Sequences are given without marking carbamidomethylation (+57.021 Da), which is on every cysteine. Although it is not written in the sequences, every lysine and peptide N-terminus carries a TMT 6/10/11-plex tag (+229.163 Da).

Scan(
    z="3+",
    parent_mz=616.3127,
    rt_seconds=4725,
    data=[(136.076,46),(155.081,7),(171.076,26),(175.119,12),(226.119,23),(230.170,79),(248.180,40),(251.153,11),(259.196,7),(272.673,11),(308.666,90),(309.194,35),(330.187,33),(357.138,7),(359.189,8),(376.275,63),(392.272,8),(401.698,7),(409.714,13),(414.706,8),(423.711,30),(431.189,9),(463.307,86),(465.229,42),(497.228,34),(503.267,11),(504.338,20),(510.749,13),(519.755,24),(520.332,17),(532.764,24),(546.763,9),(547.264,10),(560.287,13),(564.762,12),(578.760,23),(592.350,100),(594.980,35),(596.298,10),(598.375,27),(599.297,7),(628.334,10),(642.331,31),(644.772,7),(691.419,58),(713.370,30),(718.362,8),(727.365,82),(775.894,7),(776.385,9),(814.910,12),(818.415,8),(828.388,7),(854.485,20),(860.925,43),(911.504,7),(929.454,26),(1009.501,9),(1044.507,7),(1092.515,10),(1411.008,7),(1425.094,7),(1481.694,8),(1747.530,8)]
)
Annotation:
- 376.28: y1
- 463.31: y2
- 592.35: y3
- 691.42: y4
- 854.49: y5
- 251.15: b2^2
- 308.67: b3^2
- 423.71: b5^2
- 497.23: b6^2
- 578.76: b7^2
- 599.30: b3-NH3
- 414.71: b5-H2O^2
- 929.45: b6-CH4SO
- 1092.52: b7-CH4SO
- 594.98: prec-CH4SO^3
- 136.08: imm Y
- 230.17: intact tag
Best candidate: RDDETM[Oxidation]YVESK (almost certain)
Modified residues: oxidation on M6 | Error: -1.2 ppm | Cleavages seen: 8 of 10 | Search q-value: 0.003 | Organism: Homo sapiens | Order not fixed by the main ion series: R1-D2, E4-T5

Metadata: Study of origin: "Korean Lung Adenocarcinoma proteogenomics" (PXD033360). Source organism: Homo sapiens. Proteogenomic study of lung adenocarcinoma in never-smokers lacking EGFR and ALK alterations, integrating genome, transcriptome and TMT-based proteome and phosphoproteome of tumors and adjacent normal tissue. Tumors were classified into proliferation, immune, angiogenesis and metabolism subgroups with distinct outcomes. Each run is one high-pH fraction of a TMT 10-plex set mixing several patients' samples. Sample details: material: lung tissue; clinical group: never-smoker lung adenocarcinoma without EGFR or ALK alteration; extract: tryptic peptides, high-pH reversed-phase fraction, global proteome; fraction: 12. The enzyme used for digestion was trypsin. Instrument = Q Exactive; fragmentation = HCD.